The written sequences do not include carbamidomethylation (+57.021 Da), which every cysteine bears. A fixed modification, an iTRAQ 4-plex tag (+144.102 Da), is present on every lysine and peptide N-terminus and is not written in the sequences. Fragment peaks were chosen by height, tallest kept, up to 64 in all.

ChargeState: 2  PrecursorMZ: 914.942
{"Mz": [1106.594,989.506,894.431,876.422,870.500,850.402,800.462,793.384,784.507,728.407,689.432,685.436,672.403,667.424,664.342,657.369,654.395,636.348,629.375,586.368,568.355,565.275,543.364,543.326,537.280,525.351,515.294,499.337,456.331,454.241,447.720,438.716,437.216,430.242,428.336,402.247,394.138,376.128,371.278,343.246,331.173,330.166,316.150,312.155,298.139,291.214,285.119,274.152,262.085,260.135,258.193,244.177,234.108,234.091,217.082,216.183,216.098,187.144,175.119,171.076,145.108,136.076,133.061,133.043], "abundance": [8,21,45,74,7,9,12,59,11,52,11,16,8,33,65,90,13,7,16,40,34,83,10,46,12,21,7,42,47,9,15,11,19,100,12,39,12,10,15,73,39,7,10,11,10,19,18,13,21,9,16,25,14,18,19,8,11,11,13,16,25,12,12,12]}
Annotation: {"565.28": "b3", "876.42": "b6-H2O", "664.34": "b4", "793.38": "b5", "894.43": "b6", "145.11": "cleaved tag", "989.51": "b7-H2O", "217.08": "y2-NH3", "437.22": "b2", "234.11": "y2", "274.15": "b1", "133.04": "immonium C(cam)", "537.28": "a3", "394.14": "y3", "136.08": "immonium Y", "133.06": "y1", "312.16": "internal-VET-H2O", "216.10": "y2-H2O", "298.14": "internal-VDT-H2O", "316.15": "internal-VDT", "376.13": "y3-H2O", "1106.59": "b8", "636.35": "a4", "330.17": "internal-VET"}
Rank 1: EYQVETIVDTLCTN
Posterior probability: 99%
Other candidates: nothing close
Formula: C75[13C]3H125N18[15N]O29S
Intensity explained: 36%
Cleavages seen: 10 of 13
From protein: Cullin-associated NEDD8-dissociated protein 1 (Cand1, Q6ZQ38)

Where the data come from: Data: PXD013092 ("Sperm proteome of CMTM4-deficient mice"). The material is from Mus musculus. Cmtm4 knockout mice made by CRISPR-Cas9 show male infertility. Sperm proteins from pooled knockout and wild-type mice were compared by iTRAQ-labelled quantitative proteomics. Recorded for this sample: material: sperm; itraq mix: Cmtm4 knockout and wild type. For digestion, trypsin was used. Instrument used: Q Exactive.